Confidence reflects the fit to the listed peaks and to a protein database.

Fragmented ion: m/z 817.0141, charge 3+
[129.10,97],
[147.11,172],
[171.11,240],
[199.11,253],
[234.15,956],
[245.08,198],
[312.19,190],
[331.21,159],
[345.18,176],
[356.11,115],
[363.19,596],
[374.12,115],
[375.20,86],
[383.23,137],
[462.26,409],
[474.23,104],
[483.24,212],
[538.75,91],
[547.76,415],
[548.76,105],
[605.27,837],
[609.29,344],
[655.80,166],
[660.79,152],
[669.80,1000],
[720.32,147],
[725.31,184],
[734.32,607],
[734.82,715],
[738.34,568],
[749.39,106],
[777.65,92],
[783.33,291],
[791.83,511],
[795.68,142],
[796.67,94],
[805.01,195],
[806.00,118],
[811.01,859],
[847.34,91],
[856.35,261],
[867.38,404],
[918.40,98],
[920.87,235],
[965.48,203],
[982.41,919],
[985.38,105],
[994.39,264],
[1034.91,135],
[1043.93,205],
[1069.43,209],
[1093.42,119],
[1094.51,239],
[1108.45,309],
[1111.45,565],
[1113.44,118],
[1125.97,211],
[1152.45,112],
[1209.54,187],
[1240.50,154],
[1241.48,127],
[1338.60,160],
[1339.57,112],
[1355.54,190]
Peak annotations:
129.10,y(1)-H2O
147.11,y(1)
171.11,a(2)
199.11,b(2)
234.15,y(2)
245.08,int. ED
312.19,b(3)
345.18,y(3)-H2O
363.19,y(3)
375.20,b(7)^2
383.23,b(4)
462.26,y(4)
474.23,b(9)-H2O^2
483.24,b(9)^2
538.75,b(10)-H2O^2
547.76,b(10)^2
605.27,b(11)^2
609.29,y(5)
660.79,b(12)-H2O^2
669.80,b(12)^2
720.32,y(6)-H2O
725.31,b(13)-H2O^2
734.32,b(13)^2
734.82,b(13)^2+i
738.34,y(6)
749.39,b(7)
783.33,y(20)^3
791.83,b(14)^2
795.68,prec-CH4SO^3
811.01,prec-H2O^3
847.34,b(15)-H2O^2
856.35,b(15)^2
867.38,y(7)
920.87,b(16)^2
965.48,b(9)
982.41,y(8)
985.38,b(17)-H2O^2
994.39,b(17)^2
1034.91,b(18)-H2O^2
1043.93,b(18)^2
1069.43,y(18)^2
1094.51,b(10)
1108.45,b(19)^2
1111.45,y(9)
1125.97,y(19)^2
1209.54,b(11)
1240.50,y(10)
1338.60,b(12)
1355.54,y(11)
Candidate peptides:
  TPLATHQSEEDEEDEEM[Oxidation]VESK - confident, 98%
Chemical formula: C98H153N25O46S
Error: +3.4 ppm
Order not shown by the fragments: T5-Q7, S8-E9

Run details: Sample species: Homo sapiens. Frag. method: HCD.